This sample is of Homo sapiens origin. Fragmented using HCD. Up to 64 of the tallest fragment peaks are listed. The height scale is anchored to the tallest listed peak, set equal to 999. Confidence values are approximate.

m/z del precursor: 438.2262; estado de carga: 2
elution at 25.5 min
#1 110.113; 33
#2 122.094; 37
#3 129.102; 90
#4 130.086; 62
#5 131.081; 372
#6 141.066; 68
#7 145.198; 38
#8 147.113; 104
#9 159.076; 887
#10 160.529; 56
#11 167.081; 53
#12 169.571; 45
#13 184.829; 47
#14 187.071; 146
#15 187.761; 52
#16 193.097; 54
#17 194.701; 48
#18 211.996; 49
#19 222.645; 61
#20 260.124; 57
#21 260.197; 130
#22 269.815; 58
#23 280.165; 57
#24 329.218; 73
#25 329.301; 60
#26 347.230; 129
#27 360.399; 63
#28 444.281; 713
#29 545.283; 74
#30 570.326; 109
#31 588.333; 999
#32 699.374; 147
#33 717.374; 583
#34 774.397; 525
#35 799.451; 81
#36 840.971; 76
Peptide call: TGEGSPSLK, very strong
Mods: none; Elemental formula: C36H62N10O15; Precursor mass error: -2.0 ppm; Intensity explained: 84%; Backbone bonds with an ion: 7 of 8; Organism: Homo sapiens; Measured neutral mass: 874.438 Da; Order not fixed by the main ion series: G4-S5
Peak identities: y1 at 147.113, y2 at 260.197, y3 at 347.230, y4 at 444.281, y4++ at 222.645, y6 at 588.333, y7 at 717.374, y8 at 774.397, b2 at 159.076, y1-H2O at 129.102, y1-NH3 at 130.086, y3-H2O at 329.218, y6-H2O at 570.326, y7-H2O at 699.374, b2-H2O at 141.066, a2 at 131.081, a3 at 260.124, internal-GE at 187.071